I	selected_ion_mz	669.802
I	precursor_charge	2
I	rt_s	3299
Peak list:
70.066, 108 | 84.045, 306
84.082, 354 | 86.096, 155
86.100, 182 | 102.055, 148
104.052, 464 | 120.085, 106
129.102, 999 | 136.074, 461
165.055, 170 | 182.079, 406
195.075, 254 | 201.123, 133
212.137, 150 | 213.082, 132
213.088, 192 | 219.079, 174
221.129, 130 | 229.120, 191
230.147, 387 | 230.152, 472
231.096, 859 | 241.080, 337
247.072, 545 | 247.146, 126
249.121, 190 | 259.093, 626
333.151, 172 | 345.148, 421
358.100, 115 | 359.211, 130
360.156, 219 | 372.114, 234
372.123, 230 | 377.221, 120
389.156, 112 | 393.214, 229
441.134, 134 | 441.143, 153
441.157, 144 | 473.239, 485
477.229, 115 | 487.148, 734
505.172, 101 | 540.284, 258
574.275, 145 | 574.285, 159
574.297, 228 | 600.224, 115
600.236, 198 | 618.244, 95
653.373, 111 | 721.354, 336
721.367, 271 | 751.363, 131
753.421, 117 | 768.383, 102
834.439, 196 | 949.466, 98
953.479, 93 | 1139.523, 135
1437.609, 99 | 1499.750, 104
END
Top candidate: EEMDLFTKYY [0.99]
Calculated mass: 1337.5850 Da
Bonds covered: 8 of 9
Protein: Serine/threonine-protein phosphatase 2A regulatory subunit B'' subunit gamma (PPP2R3C, Q969Q6)
Residues: 30-39
Peaks accounted for: 84.045 immonium E-H2O, 84.082 immonium K-NH3, 86.096 immonium L/I, 102.055 a1+, 104.052 immonium M, 136.074 immonium Y, 182.079 y1+, 201.123 internal DL-CO, 212.137 internal TK-H2O, 221.129 internal FT-CO, 229.120 internal DL, 230.152 internal TK, 231.096 a2+, 241.080 b2-H2O+, 249.121 internal FT, 259.093 b2+, 345.148 y2+, 360.156 internal MDL, 372.123 b3-H2O+, 377.221 internal FTK, 393.214 internal TKY, 473.239 y3+, 487.148 b4-H2O+, 540.284 internal FTKY, 574.285 y4+, 600.236 b5-H2O+, 618.244 b5+, 721.354 y5+, 834.439 y6+, 949.466 y7+

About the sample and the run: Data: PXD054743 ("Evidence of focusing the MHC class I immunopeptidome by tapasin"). The sample analysed here came from Homo sapiens. Prep note: protease digestion skipped. Instrument for these spectra: TripleTOF 5600.